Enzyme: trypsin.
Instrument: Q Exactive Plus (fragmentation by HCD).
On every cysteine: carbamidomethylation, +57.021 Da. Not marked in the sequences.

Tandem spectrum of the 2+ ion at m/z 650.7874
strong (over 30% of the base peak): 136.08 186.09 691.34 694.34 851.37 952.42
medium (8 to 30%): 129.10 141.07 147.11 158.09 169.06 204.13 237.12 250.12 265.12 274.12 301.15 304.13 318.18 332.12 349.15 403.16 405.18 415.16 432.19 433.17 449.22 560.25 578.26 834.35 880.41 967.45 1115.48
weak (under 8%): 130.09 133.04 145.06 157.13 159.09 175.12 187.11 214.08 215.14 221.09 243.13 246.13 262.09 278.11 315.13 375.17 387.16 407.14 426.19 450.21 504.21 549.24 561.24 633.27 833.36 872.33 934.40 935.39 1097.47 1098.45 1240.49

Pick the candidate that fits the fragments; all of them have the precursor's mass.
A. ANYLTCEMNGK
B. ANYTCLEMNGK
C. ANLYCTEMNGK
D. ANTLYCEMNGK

Candidate B. Matched b and y fragment ions: 9 for A, 12 for B, 7 for C and 7 for D.

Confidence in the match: 99%
Interpreted peaks: 147.11: y1, 204.13: y2, 318.18: y3, 449.22: y4, 578.26: y5, 691.34: y6, 851.37: y7, 426.19: y7++, 952.42: y8, 1115.48: y9, 186.09: b2, 349.15: b3, 129.10: y1-H2O, 130.09: y1-NH3, 187.11: y2-NH3, 301.15: y3-NH3, 560.25: y5-H2O, 833.36: y7-H2O, 934.40: y8-H2O, 935.39: y8-NH3, 1097.47: y9-H2O, 1098.45: y9-NH3, 549.24: y9-H2O++, 169.06: b2-NH3, 332.12: b3-NH3, 433.17: b4-NH3, 834.35: b7-H2O, 158.09: a2, 215.14: int. LE-CO, 237.12: int. YT-CO, 243.13: int. LE, 246.13: int. CL-CO, 250.12: int. NY-CO, 262.09: int. TC, 265.12: int. YT, 274.12: int. CL, 278.11: int. NY, 375.17: int. TCL, 403.16: int. CLE, 504.21: int. TCLE, 133.04: imm C(cam), 136.08: imm Y